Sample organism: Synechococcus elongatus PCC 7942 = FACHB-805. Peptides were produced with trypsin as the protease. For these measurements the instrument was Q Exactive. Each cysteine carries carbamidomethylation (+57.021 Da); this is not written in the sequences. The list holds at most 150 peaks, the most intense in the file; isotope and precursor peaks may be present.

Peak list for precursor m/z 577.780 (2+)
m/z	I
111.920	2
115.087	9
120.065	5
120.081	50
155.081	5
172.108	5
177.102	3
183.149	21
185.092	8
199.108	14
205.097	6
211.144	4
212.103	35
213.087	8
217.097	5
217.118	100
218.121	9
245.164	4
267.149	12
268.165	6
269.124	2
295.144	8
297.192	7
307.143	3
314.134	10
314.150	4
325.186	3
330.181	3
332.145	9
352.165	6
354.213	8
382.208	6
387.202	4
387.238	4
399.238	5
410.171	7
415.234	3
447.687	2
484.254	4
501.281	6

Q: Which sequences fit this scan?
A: GGPLGFFFDPT (confidence 99%)

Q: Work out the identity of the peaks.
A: 217.118 y2, 120.081 imm F, 212.103 b3, 183.149 internal PL-CO, 199.108 y2-H2O, 267.149 internal FF-CO, 314.134 y3-H2O, 332.145 y3, 218.121 y2 iso1, 185.092 internal DP-CO, 213.087 internal DP, 295.144 internal FF, 354.213 a5, 410.171 internal FFD, 297.192 a4, 268.165 internal GPL, 382.208 b5, 352.165 internal GFF, 205.097 internal GF, 155.081 internal GP, 120.065 y1, 211.144 internal PL, 325.186 b4, 177.102 internal GF-CO, 415.234 internal PLGF

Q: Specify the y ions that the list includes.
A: y1, y2 and y3.